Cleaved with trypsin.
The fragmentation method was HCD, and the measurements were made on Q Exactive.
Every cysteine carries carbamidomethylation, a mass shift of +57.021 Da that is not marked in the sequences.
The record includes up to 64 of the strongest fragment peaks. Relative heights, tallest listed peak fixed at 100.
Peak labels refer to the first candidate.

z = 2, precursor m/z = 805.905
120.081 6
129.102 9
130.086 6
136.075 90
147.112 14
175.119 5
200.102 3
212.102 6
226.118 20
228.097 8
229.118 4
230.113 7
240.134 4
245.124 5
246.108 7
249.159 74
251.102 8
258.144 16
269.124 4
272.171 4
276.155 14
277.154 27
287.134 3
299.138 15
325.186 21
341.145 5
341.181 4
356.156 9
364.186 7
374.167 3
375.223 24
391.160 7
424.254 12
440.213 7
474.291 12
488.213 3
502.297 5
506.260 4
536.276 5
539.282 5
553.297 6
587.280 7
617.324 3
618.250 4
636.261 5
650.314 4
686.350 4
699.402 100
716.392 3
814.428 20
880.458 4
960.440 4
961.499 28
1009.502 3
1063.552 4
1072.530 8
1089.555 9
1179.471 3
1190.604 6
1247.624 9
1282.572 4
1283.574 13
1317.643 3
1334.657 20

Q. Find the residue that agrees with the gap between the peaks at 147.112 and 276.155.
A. The match is glutamate (E): gap 129.043, residue mass 129.043.

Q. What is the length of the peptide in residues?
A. Length: 14 residues.

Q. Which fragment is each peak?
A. y1 +K at 147.112 | y2 +E at 276.155 | y3 +V at 375.223 | y4 +V at 474.291 | y6 +PQ at 699.402 | y7 +D at 814.428 | y8 +F at 961.499 | y9 +Q at 1089.555 | y10 +T at 1190.604 | y11 +G at 1247.624 | y12 +S at 1334.657 | b2 +LY at 277.154 | b3 +S at 364.186 | b6 +GTQ at 650.314 | y1-H2O at 129.102 | y1-NH3 at 130.086 | y2-H2O at 258.144 | y9-NH3 at 1072.530 | y9-H2O(2+) at 536.276 | b12-H2O at 1317.643 | a2 at 249.159 | int. TQ-H2O at 212.102 | int. PQ at 226.118 | int. SGT-H2O at 228.097 | int. VE at 229.118 | int. TQ at 230.113 | int. SGT at 246.108 | int. YS at 251.102 | int. GTQ-H2O at 269.124 | int. GTQ at 287.134 | int. PQV at 325.186 | int. DPQ at 341.145 | int. SGTQ at 374.167 | int. QFD at 391.160 | int. PQVV at 424.254 | int. DPQV at 440.213 | int. QFDP at 488.213 | int. PQVVE at 553.297 | immonium F at 120.081 | immonium Y at 136.075

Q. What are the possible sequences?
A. LYSGTQFDPQVVEK
Confidence: 99%
Close rivals: none
Further peaks fit a co-eluting peptide: YYGGCEYVDVVER/2 at m/z 804.85, with y1 at 175.119 | y4 at 502.297 | y5 at 617.324 | y6 at 716.392 | y11 at 1282.572